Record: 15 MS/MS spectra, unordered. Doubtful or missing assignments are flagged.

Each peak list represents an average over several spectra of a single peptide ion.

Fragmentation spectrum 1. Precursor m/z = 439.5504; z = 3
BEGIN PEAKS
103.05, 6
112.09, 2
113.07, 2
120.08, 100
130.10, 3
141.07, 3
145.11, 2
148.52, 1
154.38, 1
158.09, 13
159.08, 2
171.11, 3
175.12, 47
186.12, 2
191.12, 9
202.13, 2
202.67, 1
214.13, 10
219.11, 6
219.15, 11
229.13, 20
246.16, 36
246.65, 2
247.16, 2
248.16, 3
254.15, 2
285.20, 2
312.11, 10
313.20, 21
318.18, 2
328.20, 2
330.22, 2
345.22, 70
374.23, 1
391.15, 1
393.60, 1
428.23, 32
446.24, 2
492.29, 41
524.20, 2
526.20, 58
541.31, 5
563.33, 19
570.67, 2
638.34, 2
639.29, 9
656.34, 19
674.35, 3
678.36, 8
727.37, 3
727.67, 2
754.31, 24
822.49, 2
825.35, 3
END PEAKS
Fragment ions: y1 +R = 175.12; y2 +A = 246.16; y3 +V = 345.22; y4 +F = 492.29; y4^2+ = 246.65; y5 +A = 563.33; y6 +D = 678.36; b1 +(itraq4)-S(ph) = 312.11; b3 +VD = 526.20; b4 +L = 639.29; b5 +D = 754.31; b6 +A = 825.35; y1-17 = 158.09; y2-17 = 229.13; y3-17 = 328.20; b2-98 = 313.20; b3-98 = 428.23; b4-98 = 541.31; b5-98 = 656.34; b6-98 = 727.37; int(VA) = 171.11; int(AF-28) = 191.12; int(AF) = 219.11; int(AFV) = 318.18; imm R-17 = 112.09; imm F = 120.08; tag ion = 145.11; y2 iso1 = 247.16
Best match: (itraq4)-S(ph)VDLDAFVAR
How sure: very high

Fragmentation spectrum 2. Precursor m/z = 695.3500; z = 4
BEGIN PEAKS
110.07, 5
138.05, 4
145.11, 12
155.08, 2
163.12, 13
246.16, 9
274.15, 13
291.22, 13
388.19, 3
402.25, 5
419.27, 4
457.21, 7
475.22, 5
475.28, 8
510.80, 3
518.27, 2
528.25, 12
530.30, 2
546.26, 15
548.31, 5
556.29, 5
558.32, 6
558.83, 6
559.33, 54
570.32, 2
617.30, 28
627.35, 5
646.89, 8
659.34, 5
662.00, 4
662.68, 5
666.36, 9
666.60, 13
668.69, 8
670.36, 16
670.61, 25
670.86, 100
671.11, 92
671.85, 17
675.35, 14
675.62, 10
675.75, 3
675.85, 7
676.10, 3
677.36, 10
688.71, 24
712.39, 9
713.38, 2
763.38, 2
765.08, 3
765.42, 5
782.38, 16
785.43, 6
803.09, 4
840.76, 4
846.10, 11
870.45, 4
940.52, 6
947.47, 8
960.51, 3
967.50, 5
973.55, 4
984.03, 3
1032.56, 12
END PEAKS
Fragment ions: y1 +K(itraq4) = 291.22; y2 +Q = 419.27; y3 +E = 548.31; y4 +E = 677.36; y5^2+ +K(itraq4) = 475.28; y6^2+ +A = 510.80; y7^2+ +P = 559.33; b1 +(itraq4)-E = 274.15; b2 +N = 388.19; b3 +S = 475.22; b4 +A = 546.26; b5 +A = 617.30; b10^2+ = 556.29; y2-17 = 402.25; y3-18 = 530.30; y4-18 = 659.34; y12-98^2+ = 785.43; y15-98^2+ = 940.52; y16-98^2+ = 984.03; y17-98^2+ = 1032.56; b3-18 = 457.21; b4-18 = 528.25; b15-98^2+ = 782.38; a1 = 246.16; a4 = 518.27; precursor-98^4+ = 670.86; int(PG) = 155.08; tag ion = 145.11; precursor-98^4+ iso1 = 671.11
Best match: (itraq4)-ENSAAPSPGRPQSAS(ph)PAK(itraq4)EEQK(itraq4)
How sure: high
Next best: (itraq4)-ENSAAPSPGRPQS(ph)ASPAK(itraq4)EEQK(itraq4) [very low]

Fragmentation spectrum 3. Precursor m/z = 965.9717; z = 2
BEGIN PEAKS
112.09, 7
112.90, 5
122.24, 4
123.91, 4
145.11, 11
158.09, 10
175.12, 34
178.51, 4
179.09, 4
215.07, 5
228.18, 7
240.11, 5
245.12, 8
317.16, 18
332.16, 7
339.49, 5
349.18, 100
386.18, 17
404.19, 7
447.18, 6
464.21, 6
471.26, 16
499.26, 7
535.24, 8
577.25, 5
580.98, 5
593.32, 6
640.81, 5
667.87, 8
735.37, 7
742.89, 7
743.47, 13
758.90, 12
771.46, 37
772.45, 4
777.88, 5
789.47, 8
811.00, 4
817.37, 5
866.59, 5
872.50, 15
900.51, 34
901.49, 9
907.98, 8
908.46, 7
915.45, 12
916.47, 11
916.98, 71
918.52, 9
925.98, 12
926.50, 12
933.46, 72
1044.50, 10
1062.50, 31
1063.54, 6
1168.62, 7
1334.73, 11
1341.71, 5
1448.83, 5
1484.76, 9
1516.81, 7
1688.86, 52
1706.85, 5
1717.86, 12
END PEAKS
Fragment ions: y1 +R = 175.12; y3 +SS = 349.18; y4 +D = 464.21; y5 +A = 535.24; y7 +SI = 735.37; y9 +PT = 933.46; y10 +E = 1062.50; b2 +(itraq4)-GD = 317.16; y1-17 = 158.09; y2-17 = 245.12; y3-17 = 332.16; y4-17 = 447.18; y9-18 = 915.45; y10-18 = 1044.50; y13-98 = 1516.81; y13-98^2+ = 758.90; b3-98 = 386.18; b4-98 = 499.26; b5-98 = 771.46; b6-98 = 900.51; b9-98^2+ = 593.32; b12-98^2+ = 742.89; precursor-98^2+ = 916.98; imm R-17 = 112.09; tag ion = 145.11
Best match: (itraq4)-GDS(ph)LK(itraq4)EPTSIADSSR
How sure: high

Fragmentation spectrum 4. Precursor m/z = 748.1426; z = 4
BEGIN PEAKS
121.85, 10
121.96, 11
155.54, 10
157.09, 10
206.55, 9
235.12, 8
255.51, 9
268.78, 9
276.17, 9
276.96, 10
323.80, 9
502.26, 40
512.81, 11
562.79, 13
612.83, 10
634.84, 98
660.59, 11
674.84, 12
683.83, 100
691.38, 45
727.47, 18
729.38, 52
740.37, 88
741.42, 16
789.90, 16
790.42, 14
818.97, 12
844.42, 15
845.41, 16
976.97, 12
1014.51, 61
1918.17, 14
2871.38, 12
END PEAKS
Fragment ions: y2 +TR = 276.17; y4 +PE = 502.26; y6 +LN = 729.38; y7 +D = 844.42; y9 +GL = 1014.51; b9^2+ = 683.83; b10^2+ +L = 740.37; b11^2+ +V = 789.90; y10-18^2+ = 562.79; b4-98 = 727.47; b7-98^2+ = 512.81; b9-98^2+ = 634.84; b10-98^2+ = 691.38; b13-98^2+ = 818.97; b11^2+ iso1 = 790.42; y7 iso1 = 845.41
Best match: (itraq4)-K(itraq4)LS(ph)QPAEEDLVVGLQGLDLNPETR
How sure: high

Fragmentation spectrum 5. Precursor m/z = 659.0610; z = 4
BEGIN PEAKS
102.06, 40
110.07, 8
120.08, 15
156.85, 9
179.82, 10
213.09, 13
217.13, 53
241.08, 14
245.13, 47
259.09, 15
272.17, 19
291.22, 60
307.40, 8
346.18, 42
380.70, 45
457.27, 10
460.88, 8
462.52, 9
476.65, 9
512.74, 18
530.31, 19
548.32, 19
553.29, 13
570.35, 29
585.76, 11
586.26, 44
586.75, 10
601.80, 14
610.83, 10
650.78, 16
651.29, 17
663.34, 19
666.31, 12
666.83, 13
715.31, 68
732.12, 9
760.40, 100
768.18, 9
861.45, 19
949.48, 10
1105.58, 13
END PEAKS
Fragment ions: y1 +K(itraq4) = 291.22; y3 +EQ = 548.32; y4 +D = 663.34; y5 +P = 760.40; y5^2+ = 380.70; y6 +T = 861.45; y8^2+ +PF = 553.29; b9^2+ = 586.26; b10^2+ +E = 650.78; b11^2+ +E = 715.31; y3-18 = 530.31; b3-98 = 457.27; b4-98 = 570.35; b8-18^2+ = 512.74; b10-98^2+ = 601.80; b11-98^2+ = 666.31; int(PD) = 213.09; int(PF-28) = 217.13; int(EE-18) = 241.08; int(PF) = 245.13; int(EE) = 259.09; int(PFT) = 346.18; imm E = 102.06; imm F = 120.08; b10^2+ iso1 = 651.29
Best match: (itraq4)-RSS(ph)ISGTEEEEVPFTPDEQK(itraq4)
How sure: very low
Next best: (itraq4)-RSSIS(ph)GTEEEEVPFTPDEQK(itraq4) [very low]; (itraq4)-RS(ph)SISGTEEEEVPFTPDEQK(itraq4) [very low]; (itraq4)-RSSISGT(ph)EEEEVPFTPDEQK(itraq4) [very low]

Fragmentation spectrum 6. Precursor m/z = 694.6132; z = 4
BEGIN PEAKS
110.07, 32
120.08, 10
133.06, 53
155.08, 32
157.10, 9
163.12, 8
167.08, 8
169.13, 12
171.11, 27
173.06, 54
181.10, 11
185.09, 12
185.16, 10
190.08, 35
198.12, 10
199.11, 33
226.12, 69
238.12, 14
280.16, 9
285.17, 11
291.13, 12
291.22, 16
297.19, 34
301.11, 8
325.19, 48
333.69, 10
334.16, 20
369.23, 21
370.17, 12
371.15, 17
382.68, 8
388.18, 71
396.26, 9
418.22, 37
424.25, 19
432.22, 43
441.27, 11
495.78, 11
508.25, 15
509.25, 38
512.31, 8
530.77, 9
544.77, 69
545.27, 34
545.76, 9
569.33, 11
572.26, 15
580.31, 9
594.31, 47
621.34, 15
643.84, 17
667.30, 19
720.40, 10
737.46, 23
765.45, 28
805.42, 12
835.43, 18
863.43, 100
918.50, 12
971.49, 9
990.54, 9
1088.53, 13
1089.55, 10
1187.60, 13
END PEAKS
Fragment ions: y1 +N = 133.06; y2 +G = 190.08; y3 +T = 291.13; y4 +P = 388.18; y6 +PS = 572.26; b5 = 667.30; b5^2+ = 334.16; b6^2+ +P = 382.68; b7 +V = 863.43; b7^2+ = 432.22; b9^2+ +PG = 509.25; b10 +A = 1088.53; b10^2+ = 544.77; b11 +V = 1187.60; b11^2+ = 594.31; b12^2+ +V = 643.84; y2-17 = 173.06; y4-18 = 370.17; y4-17 = 371.15; b3-98 = 441.27; b4-98 = 512.31; b5-98 = 569.33; b5-98^2+ = 285.17; b6-98^2+ = 333.69; b7-98 = 765.45; b10-98^2+ = 495.78; a7 = 835.43; int(GP) = 155.08; int(PS-28) = 157.10; int(PS-18) = 167.08; int(AV) = 171.11; int(PT-18) = 181.10; int(PS) = 185.09; int(PT) = 199.11; int(AGP) = 226.12; int(AGPV) = 325.19; int(PGAVV) = 424.25; imm H = 110.07; b10^2+ iso1 = 545.27; b10^2+ iso2 = 545.76; b10 iso1 = 1089.55
Best match: (itraq4)-RAS(ph)AGPVPGAVVIAEGLHPSLPSPTGN
How sure: very high

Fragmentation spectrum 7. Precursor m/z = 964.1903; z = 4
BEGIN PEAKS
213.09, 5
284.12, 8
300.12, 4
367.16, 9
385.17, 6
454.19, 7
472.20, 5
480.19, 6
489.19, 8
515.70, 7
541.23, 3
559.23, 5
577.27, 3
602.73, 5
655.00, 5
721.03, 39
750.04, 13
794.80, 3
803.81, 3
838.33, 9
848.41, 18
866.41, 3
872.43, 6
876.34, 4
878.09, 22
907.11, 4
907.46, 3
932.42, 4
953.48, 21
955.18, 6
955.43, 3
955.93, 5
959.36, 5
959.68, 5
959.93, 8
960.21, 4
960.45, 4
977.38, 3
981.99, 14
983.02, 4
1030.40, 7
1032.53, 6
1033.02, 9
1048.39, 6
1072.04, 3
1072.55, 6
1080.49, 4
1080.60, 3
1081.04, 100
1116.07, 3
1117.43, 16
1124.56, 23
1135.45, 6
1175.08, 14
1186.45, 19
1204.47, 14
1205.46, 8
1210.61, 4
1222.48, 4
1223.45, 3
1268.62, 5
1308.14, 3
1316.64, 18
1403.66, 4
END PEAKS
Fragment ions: y10 = 1268.62; y14^2+ = 848.41; y16^2+ +PL = 953.48; y17^2+ +G = 981.99; y17^3+ = 655.00; y18^2+ +T = 1032.53; y19^2+ +P = 1081.04; y19^3+ = 721.03; y20^2+ +S = 1124.56; y20^3+ = 750.04; y21^2+ +T = 1175.08; y22^2+ +A = 1210.61; y24^2+ +PD = 1316.64; y24^3+ = 878.09; y25^3+ +S = 907.11; y26^2+ +S = 1403.66; b6 = 876.34; b7 +T = 977.38; b8 +A = 1048.39; b9 +S = 1135.45; b10 +S = 1222.48; y19-18^2+ = 1072.04; y19-17^2+ = 1072.55; y20-17^2+ = 1116.07; y24-17^2+ = 1308.14; b4-98 = 577.27; b7-18 = 959.36; b8-18 = 1030.40; b9-18 = 1117.43; b10-18 = 1204.47; b10-17 = 1205.46; precursor-18^4+ = 959.68; precursor-17^4+ = 959.93; int(PD) = 213.09; int(PDA) = 284.12; int(SPD) = 300.12; int(PDAT) = 385.17; int(PDATS) = 472.20; y18^2+ iso1 = 1033.02
Best match: (itraq4)-T(ph)DSFSNTASSPDATSPTGPLPSDQHQEDSGK(itraq4)APR
How sure: low
Next best: (itraq4)-TDSFS(ph)NTASSPDATSPTGPLPSDQHQEDSGK(itraq4)APR [very low]; (itraq4)-TDS(ph)FSNTASSPDATSPTGPLPSDQHQEDSGK(itraq4)APR [very low]

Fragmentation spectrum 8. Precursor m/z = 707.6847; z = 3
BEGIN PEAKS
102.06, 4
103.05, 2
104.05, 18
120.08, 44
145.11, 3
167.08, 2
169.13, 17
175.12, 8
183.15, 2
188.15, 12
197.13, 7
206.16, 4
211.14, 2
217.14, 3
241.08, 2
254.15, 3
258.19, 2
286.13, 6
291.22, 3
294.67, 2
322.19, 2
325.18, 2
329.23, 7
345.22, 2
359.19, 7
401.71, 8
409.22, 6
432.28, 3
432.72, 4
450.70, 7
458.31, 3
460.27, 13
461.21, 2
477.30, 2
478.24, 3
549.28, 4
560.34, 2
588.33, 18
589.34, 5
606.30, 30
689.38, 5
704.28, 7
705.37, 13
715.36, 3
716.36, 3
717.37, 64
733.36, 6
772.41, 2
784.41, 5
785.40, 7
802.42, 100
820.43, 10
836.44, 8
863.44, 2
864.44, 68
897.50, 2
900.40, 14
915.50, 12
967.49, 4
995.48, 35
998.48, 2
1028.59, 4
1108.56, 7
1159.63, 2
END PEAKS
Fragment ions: y1 +R = 175.12; y2 +F = 322.19; y3 +S = 409.22; y6 +GAS(ph) = 704.28; y8 +PV = 900.40; y8^2+ = 450.70; b1 +(itraq4)-L = 258.19; b2 +A = 329.23; b3 +M = 460.27; b4 +Q = 588.33; b5 +E = 717.37; b6 +F = 864.44; b7 +M = 995.48; b8 +I = 1108.56; y4-98 = 478.24; y5-98 = 549.28; y6-98 = 606.30; y7-98 = 705.37; y8-98 = 802.42; y8-98^2+ = 401.71; y9-98 = 915.50; y10-98 = 1028.59; y11-98 = 1159.63; a3 = 432.28; a4 = 560.34; a5 = 689.38; a6 = 836.44; a7 = 967.49; int(PV-28) = 169.13; int(LP-28) = 183.15; int(PV) = 197.13; int(LP) = 211.14; int(PVG) = 254.15; int(PVGA) = 325.18; imm E = 102.06; imm M = 104.05; imm F = 120.08; tag ion = 145.11; b4 iso1 = 589.34
Best match: (itraq4)-LAMQEFMILPVGAS(ph)SFR
How sure: high
Next best: (itraq4)-LAMQEFMILPVGASS(ph)FR [very low]

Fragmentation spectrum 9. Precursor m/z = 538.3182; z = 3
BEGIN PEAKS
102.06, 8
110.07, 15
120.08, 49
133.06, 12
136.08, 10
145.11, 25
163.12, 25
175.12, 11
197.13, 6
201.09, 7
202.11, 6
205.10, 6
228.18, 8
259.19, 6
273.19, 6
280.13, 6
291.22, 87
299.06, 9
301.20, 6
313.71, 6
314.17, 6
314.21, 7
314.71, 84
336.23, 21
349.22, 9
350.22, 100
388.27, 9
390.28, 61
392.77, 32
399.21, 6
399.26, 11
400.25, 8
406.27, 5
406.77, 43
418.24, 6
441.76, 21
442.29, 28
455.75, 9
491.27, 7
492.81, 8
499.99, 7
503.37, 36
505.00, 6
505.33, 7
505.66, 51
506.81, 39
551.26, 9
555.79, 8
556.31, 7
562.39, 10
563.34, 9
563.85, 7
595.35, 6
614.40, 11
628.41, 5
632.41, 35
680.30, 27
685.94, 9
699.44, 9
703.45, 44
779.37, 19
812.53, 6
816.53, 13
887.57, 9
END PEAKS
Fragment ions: y1 +K(itraq4) = 291.22; y2 +V = 390.28; y3 +L = 503.37; y4 +E = 632.41; y5 +A = 703.45; y6 +L = 816.53; y7 +A = 887.57; b2^2+ +(itraq4)-K(itraq4)Q = 273.19; b4^2+ +T(ph)A = 399.21; b5^2+ +L = 455.75; b6^2+ +A = 491.27; b7^2+ +E = 555.79; y4-18 = 614.40; y6-17^2+ = 400.25; b3-98 = 628.41; b3-98^2+ = 314.71; b4-98 = 699.44; b4-98^2+ = 350.22; b5-98 = 812.53; b5-98^2+ = 406.77; b6-98^2+ = 442.29; b7-98^2+ = 506.81; precursor-98^3+ = 505.66; int(AE) = 201.09; int(LAE) = 314.17; imm E = 102.06; tag ion = 145.11
Best match: (itraq4)-K(itraq4)QT(ph)ALAELVK(itraq4)
How sure: very high

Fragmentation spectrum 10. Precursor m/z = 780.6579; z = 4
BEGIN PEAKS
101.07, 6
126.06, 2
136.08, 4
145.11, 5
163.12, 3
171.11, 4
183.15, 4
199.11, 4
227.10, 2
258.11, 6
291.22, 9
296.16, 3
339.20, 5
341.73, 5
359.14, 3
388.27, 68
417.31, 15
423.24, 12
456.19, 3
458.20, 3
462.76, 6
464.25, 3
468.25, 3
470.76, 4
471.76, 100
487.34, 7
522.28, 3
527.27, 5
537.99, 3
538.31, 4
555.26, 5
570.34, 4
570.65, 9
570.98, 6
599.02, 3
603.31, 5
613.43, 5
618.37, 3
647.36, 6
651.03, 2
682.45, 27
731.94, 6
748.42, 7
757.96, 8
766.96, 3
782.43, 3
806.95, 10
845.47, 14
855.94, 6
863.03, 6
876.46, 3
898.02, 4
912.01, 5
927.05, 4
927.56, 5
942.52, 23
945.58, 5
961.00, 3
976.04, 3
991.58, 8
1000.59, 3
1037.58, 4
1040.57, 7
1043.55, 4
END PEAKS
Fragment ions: y1 +K(itraq4) = 291.22; y2 +P = 388.27; y3 +V = 487.34; y4 +C(cam) = 647.36; y5 +T = 748.42; y6 +P = 845.47; y6^2+ = 423.24; y7 +P = 942.52; y7^2+ = 471.76; b1 +(itraq4)-K(itraq4) = 417.31; b3 +PV = 613.43; b11^2+ = 855.94; b12^3+ +P = 603.31; b13^2+ +I = 961.00; y7-18^2+ = 462.76; b4-98 = 682.45; b4-98^2+ = 341.73; b7-98 = 1043.55; b7-98^2+ = 522.28; b11-98^2+ = 806.95; b13-98^2+ = 912.01; b14-98^2+ = 976.04; b15-98^2+ = 1040.57; int(PT-28) = 171.11; int(PT) = 199.11; int(EP) = 227.10; int(QE) = 258.11; int(PPT) = 296.16; int(PIQ) = 339.20; int(PTC(cam)) = 359.14; int(PPTC(cam)) = 456.19; int(PTC(cam)V) = 458.20; int(EPIQ) = 468.25; int(PPTC(cam)V) = 555.26; int(PK(itraq4)AE) = 570.34; imm Q = 101.07; tag ion = 145.11
Best match: (itraq4)-K(itraq4)PVS(ph)PPS(ph)PK(itraq4)AEPIQEPPTC(cam)VPK(itraq4)
How sure: very high

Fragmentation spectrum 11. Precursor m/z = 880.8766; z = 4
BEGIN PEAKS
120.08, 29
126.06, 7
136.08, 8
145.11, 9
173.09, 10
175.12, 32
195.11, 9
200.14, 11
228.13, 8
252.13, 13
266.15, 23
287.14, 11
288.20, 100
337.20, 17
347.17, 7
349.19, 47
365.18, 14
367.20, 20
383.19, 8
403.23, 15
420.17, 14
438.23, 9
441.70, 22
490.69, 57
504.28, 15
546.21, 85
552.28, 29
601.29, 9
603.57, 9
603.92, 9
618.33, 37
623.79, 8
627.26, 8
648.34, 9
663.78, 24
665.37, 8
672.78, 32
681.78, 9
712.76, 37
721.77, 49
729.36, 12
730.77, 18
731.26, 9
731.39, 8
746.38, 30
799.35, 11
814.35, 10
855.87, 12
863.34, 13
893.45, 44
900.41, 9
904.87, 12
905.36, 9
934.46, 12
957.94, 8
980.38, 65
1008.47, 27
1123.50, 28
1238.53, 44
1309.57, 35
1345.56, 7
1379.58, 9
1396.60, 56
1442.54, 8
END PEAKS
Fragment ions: y1 +R = 175.12; y2 +L = 288.20; y3 +D = 403.23; y4 +T = 504.28; y5 +N = 618.33; y6 +Q = 746.38; y7 +F = 893.45; y8 +D = 1008.47; y9 +D = 1123.50; y10 +D = 1238.53; y11 +A = 1309.57; y12 +S = 1396.60; b2 +(itraq4)-C(cam)D = 420.17; b11^2+ = 730.77; b14^2+ +PPA = 863.34; y5-17 = 601.29; y6-17 = 729.36; y6-17^2+ = 365.18; y12-17 = 1379.58; b4-98 = 546.21; b7-98 = 980.38; b7-98^2+ = 490.69; b11-18 = 1442.54; b11-98^2+ = 681.78; b11-18^2+ = 721.77; b15-18^2+ = 904.87; b15-17^2+ = 905.36; int(AT) = 173.09; int(PP) = 195.11; int(NL-28) = 200.14; int(NL) = 228.13; int(PPA) = 266.15; int(TAN) = 287.14; int(TPPA) = 367.20; int(PPST) = 383.19; int(PPATA) = 438.23; int(PPATAN) = 552.28; imm F = 120.08; tag ion = 145.11
Best match: (itraq4)-C(cam)DGS(ph)PRT(ph)PPSTPPATANLSADDDFQNTDLR
How sure: high
Next best: (itraq4)-C(cam)DGS(ph)PRTPPST(ph)PPATANLSADDDFQNTDLR [very low]

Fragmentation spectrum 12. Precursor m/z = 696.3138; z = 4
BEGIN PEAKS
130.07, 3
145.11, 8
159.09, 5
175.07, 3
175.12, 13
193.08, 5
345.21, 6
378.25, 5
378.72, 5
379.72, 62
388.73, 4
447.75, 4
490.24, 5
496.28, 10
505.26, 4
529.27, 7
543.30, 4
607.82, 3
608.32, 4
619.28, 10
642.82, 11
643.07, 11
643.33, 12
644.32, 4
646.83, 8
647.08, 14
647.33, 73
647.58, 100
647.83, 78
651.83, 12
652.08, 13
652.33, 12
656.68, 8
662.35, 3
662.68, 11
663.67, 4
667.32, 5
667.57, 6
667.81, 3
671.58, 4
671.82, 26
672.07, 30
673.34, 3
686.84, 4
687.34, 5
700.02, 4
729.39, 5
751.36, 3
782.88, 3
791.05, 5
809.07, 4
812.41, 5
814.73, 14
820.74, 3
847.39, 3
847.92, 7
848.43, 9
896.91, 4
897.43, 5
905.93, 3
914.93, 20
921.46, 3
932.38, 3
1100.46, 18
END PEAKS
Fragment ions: y1 +R = 175.12; y3 +WE = 490.24; y4 +E = 619.28; b5^2+ = 345.21; y7-98 = 932.38; y9-98 = 1100.46; y10-98^2+ = 686.84; y11-98^2+ = 751.36; y14-98^2+ = 914.93; b6-98^2+ = 379.72; b9-98^2+ = 543.30; b10-98^2+ = 607.82; precursor-98^4+ = 671.82; int(PTEEK(itraq4)) = 729.39; imm W = 159.09; tag ion = 145.11; b10-98^2+ iso1 = 608.32; precursor-98^4+ iso1 = 672.07; y10-98^2+ iso1 = 687.34
Best match: (itraq4)-AGGSK(itraq4)S(ph)PTEEK(itraq4)PAS(ph)EDEWER
How sure: high

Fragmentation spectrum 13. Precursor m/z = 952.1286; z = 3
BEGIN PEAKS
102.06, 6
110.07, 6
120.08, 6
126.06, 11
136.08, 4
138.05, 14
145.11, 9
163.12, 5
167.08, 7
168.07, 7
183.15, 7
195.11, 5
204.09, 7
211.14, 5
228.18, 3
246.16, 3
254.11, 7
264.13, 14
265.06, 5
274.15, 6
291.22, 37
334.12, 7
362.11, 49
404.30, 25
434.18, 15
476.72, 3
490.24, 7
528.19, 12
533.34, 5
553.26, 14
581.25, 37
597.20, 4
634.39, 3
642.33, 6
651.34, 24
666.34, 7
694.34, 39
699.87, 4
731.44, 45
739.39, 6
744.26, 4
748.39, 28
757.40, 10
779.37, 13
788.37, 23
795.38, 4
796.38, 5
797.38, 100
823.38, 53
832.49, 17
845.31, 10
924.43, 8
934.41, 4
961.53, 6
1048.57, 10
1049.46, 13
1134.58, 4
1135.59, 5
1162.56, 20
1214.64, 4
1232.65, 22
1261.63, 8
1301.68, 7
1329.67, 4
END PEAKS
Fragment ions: y1 +K(itraq4) = 291.22; y2 +L = 404.30; y3 +E = 533.34; y4 +T = 634.39; y5 +P = 731.44; y6 +T = 832.49; y7 +E = 961.53; y8 +S = 1048.57; y9 +S = 1135.59; y10 +P = 1232.65; y13^2+ +PPS(ph) = 797.38; b1 +(itraq4)-E = 274.15; b2 +C(cam) = 434.18; b3 +F = 581.25; b4 +L = 694.34; b5 +E = 823.38; b8 +EPL = 1162.56; b9 +V = 1261.63; y10-18 = 1214.64; y11-98 = 1301.68; y11-98^2+ = 651.34; y12-98^2+ = 699.87; y13-98^2+ = 748.39; y13-18^2+ = 788.37; b6-18 = 934.41; a1 = 246.16; a3 = 553.26; a4 = 666.34; a5 = 795.38; a8 = 1134.58; int(PL-28) = 183.15; int(PP) = 195.11; int(PL) = 211.14; int(PS(ph)) = 265.06; int(PPS(ph)) = 362.11; imm E = 102.06; imm F = 120.08; tag ion = 145.11
Best match: (itraq4)-EC(cam)FLEEPLVPPS(ph)PSSETPTELK(itraq4)
How sure: very high

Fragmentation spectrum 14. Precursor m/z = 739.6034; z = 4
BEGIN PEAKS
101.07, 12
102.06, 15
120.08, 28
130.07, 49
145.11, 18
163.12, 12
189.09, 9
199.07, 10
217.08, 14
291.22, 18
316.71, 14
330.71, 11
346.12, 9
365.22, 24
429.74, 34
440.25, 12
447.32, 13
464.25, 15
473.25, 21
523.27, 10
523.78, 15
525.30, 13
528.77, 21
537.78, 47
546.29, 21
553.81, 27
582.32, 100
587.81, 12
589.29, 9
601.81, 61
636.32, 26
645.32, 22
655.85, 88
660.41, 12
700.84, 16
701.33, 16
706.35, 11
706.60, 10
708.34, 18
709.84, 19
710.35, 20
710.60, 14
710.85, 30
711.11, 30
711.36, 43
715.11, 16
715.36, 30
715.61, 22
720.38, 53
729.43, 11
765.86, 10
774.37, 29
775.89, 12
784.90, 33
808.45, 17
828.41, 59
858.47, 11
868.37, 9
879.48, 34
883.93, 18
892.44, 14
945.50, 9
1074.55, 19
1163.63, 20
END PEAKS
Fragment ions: y1 +K(itraq4) = 291.22; y2 +R = 447.32; y5 +TME = 808.45; y6 +A = 879.48; y6^2+ = 440.25; y8^2+ +GI = 525.30; y9^2+ +G = 553.81; y10 +G = 1163.63; y10^2+ = 582.32; y11^2+ +F = 655.85; y12^2+ +E = 720.38; y13^2+ +E = 784.90; y14^2+ +S = 828.41; y15^2+ +Q = 892.44; b3 +(itraq4)-K(itraq4)GW = 660.41; b3^2+ = 330.71; y13-18^2+ = 775.89; y15-17^2+ = 883.93; b4-98 = 729.43; b4-98^2+ = 365.22; b5-98 = 858.47; b5-98^2+ = 429.74; b6-98 = 945.50; b6-98^2+ = 473.25; b7-98 = 1074.55; b7-98^2+ = 537.78; b8-98^2+ = 601.81; b9-98^2+ = 645.32; b10-98^2+ = 709.84; b11-98^2+ = 774.37; precursor-98^4+ = 715.11; int(ES-28) = 189.09; int(ES-18) = 199.07; int(ES) = 217.08; int(ESE) = 346.12; imm Q = 101.07; imm E = 102.06; imm F = 120.08; tag ion = 145.11; b10-98^2+ iso1 = 710.35; b10-98^2+ iso2 = 710.85; b10-98^2+ iso3 = 711.36; precursor-98^4+ iso1 = 715.36; precursor-98^4+ iso2 = 715.61
Best match: (itraq4)-K(itraq4)GWS(ph)ESEQSEEFGGGIATMERK(itraq4)
How sure: high
Next best: (itraq4)-K(itraq4)GWSES(ph)EQSEEFGGGIATMERK(itraq4) [very low]

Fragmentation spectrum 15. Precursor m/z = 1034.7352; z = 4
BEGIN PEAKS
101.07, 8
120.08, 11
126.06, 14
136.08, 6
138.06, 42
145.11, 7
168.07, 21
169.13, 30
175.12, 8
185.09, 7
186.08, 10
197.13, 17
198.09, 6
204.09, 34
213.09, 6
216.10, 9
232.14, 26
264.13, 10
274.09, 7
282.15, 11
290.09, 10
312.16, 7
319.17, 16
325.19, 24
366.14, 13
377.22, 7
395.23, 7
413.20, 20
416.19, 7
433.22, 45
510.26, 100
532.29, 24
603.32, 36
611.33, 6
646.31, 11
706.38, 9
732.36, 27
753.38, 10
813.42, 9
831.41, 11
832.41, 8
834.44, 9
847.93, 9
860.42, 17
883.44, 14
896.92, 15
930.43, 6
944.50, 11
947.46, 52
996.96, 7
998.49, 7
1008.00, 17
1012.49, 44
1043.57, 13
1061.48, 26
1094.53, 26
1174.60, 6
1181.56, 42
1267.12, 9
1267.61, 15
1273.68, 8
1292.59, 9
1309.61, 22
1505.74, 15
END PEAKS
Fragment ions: y1 +R = 175.12; y3 +SG = 319.17; y4 +N = 433.22; y5 +V = 532.29; y6 +A = 603.32; y7 +E = 732.36; y8 +Q = 860.42; y9 +S = 947.46; y10 +F = 1094.53; y11 +S = 1181.56; y12 +Q = 1309.61; y14 +PV = 1505.74; y14^2+ = 753.38; y19^2+ = 1008.00; b1 +(itraq4)-S = 232.14; b5 = 611.33; b7 +GY = 831.41; b8 +L = 944.50; b9 +V = 1043.57; b10 +M = 1174.60; b11 +V = 1273.68; b15^2+ = 813.42; b16^2+ +S(ph) = 896.92; b18^2+ +AE = 996.96; b19^2+ +E = 1061.48; y4-17 = 416.19; y9-17 = 930.43; y12-17 = 1292.59; y12-18^2+ = 646.31; b16-98^2+ = 847.93; b17-98^2+ = 883.44; b19-98^2+ = 1012.49; b24-98^2+ = 1267.12; int(PV-28) = 169.13; int(PS) = 185.09; int(PV) = 197.13; int(QS-18) = 198.09; int(DP) = 213.09; int(QS) = 216.10; int(PPS-18) = 264.13; int(PPS) = 282.15; int(DPV) = 312.16; int(PVQ) = 325.19; int(PPSL) = 395.23; int(PSLD) = 413.20; int(PPSLD) = 510.26; imm Q = 101.07; imm F = 120.08; imm Y = 136.08; tag ion = 145.11; b7 iso1 = 832.41; b24-98^2+ iso1 = 1267.61
Best match: (itraq4)-SPPNAGYLVMVSHGAS(ph)AEEPPSLDPVQSFSQEAVNSGR
How sure: low
Next best: (itraq4)-SPPNAGYLVMVS(ph)HGASAEEPPSLDPVQSFSQEAVNSGR [low]

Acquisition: Taxonomy: Mus musculus. Peptides were fragmented with HCD.